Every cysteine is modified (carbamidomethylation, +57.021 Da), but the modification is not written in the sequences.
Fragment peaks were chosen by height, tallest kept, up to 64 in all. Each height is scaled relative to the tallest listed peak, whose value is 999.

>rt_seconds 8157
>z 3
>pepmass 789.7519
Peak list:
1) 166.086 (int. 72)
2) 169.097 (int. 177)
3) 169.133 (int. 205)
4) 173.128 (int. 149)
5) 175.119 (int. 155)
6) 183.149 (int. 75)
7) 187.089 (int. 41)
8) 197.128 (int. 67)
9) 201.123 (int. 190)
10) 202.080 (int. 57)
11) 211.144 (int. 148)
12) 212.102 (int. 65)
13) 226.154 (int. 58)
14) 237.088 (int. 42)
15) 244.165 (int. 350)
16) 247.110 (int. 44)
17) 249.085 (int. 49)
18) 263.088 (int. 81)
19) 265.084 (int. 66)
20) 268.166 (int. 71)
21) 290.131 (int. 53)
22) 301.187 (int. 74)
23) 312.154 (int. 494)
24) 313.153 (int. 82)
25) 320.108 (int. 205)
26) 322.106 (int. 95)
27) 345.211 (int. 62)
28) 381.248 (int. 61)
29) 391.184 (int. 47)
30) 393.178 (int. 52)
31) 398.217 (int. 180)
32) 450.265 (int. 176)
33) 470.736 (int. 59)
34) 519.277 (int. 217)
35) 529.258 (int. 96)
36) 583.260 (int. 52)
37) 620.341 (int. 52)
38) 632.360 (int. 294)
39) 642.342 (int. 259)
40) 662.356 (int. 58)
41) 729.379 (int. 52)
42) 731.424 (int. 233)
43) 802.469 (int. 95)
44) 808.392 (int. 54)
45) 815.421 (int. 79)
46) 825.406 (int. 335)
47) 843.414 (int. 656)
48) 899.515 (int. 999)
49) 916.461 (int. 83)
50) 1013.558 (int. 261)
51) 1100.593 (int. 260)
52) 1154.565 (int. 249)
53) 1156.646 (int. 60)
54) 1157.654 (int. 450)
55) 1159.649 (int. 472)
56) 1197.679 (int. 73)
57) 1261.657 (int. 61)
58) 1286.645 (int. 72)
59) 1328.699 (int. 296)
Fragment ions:
- y2 +PK, 244.165
- y3 +T, 345.211
- y5 +SS, 519.277
- y6 +I, 632.360
- y7 +V, 731.424
- y8 +A, 802.469
- y9 +P, 899.515
- y9^2, 450.265
- y10 +N, 1013.558
- y11 +S, 1100.593
- y13 +DL, 1328.699
- b3 +FLH, 398.217
- b4 +M, 529.258
- b5 +L, 642.342
- b6 +S, 729.379
- b7 +N, 843.414
- b8^2 +P, 470.736
- b10 +VD, 1154.565
- y2-H2O, 226.154
- b7-H2O, 825.406
- b17-NH3^2, 916.461
- a7, 815.421
- internal PA, 169.097
- internal PV-CO, 169.133
- internal LS-CO, 173.128
- internal PV, 197.128
- internal LS, 201.123
- internal SN, 202.080
- internal NP, 212.102
- internal PAV, 268.166
- internal PVD, 312.154
- internal PAVI, 381.248
Top candidate: FLHMLSNPVDLSNPAVISSTPK 99%
Modifications: none
Formula: C106H171N27O32S
Calculated monoisotopic mass: 2366.2304 Da
Protein match: Ral GTPase-activating protein subunit beta (Ralgapb, Q8BQZ4)
Species: Mus musculus
Residues whose order the peaks leave open: F1-H3, P21-K22

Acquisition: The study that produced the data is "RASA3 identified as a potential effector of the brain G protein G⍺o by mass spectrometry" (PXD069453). The sample comes from Mus musculus. Sample details: material: whole brain lysate immunoprecipitate; treatment: anti-Gαo IP, GTPγS; dose: 100 µM nucleotide; extract: gel plug in-gel tryptic digest. enzyme=trypsin. Analysis was carried out on Q Exactive Plus.